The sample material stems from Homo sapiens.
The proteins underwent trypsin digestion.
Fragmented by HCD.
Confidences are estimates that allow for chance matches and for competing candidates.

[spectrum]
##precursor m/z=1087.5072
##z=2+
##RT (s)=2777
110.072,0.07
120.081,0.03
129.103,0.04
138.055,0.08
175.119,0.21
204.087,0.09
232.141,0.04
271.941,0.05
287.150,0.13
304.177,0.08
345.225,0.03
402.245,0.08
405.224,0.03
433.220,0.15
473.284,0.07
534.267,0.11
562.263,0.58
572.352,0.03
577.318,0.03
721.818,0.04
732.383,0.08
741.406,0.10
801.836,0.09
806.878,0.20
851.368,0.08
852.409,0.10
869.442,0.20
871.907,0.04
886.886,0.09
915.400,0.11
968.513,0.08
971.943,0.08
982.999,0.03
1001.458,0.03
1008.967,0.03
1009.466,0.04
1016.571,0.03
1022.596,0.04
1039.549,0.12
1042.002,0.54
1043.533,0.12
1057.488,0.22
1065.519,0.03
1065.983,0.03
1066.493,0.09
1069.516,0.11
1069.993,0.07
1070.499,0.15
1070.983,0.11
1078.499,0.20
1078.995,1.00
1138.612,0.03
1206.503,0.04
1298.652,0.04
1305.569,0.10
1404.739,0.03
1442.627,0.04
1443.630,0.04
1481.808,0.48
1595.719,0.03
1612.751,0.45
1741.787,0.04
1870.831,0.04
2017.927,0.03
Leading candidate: FREEPGC(+57.02)C(+57.02)VAVHC(+57.02)VAGLGR
ID confidence: secure
Calculated monoisotopic mass: 2172.9979 Da; Bond coverage: 15 of 18; Organism: Homo sapiens; Neutral mass: 2173.000 Da; Residues the ladder does not order: F1-R2, P5-C7
Peak assignments:
110.07 → Imm-H
120.08 → Imm-F
175.12 → y_1+
232.14 → y_2+
287.15 → b_2-NH3+
304.18 → b_2+
345.23 → y_3+
402.25 → y_4+
405.22 → a_3+
433.22 → b_3+
473.28 → y_5+
534.27 → a_4+
562.26 → b_4+
572.35 → y_6+
721.82 → b_12++
732.38 → y_7+
801.84 → b_13++
806.88 → y_15++
851.37 → b_14++
852.41 → y_8-NH3+
869.44 → y_8+
886.89 → b_15++
915.40 → b_16++
968.51 → y_9+
971.94 → b_17++
1039.55 → y_10+
1078.50 → prec-H2O++
1079.00 → prec-NH3++
1138.61 → y_11+
1206.50 → b_10+
1298.65 → y_12+
1305.57 → b_11+
1442.63 → b_12+
1443.63 → b_12+ iso1
1595.72 → y_15-NH3+
1612.75 → y_15+
1741.79 → y_16+
1870.83 → y_17+